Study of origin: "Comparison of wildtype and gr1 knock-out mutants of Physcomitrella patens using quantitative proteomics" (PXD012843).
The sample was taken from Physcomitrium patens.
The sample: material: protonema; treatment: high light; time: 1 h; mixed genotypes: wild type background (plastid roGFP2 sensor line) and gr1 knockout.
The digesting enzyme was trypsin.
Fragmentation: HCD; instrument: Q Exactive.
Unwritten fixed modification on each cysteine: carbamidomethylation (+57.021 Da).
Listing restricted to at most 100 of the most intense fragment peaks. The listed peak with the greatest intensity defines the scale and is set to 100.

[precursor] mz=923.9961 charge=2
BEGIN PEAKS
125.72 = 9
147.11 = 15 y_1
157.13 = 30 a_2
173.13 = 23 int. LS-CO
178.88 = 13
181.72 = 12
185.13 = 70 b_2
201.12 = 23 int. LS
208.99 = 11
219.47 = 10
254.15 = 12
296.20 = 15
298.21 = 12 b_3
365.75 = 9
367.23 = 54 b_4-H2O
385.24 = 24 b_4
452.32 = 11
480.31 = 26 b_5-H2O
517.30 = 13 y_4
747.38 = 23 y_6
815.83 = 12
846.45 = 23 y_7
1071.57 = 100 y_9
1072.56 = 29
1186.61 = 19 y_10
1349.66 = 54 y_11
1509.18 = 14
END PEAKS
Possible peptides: {"ALLSIYDPQVTEEQIK": "99%"}
Chemical formula: C83H135N19O28
Calculated monoisotopic mass: 1845.9724 Da
Bond coverage: 10 of 15
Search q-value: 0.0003
Observed mass: 1845.978 Da
Order taken from the database: A1-L2, P8-Q9, T11-E12, E13-I15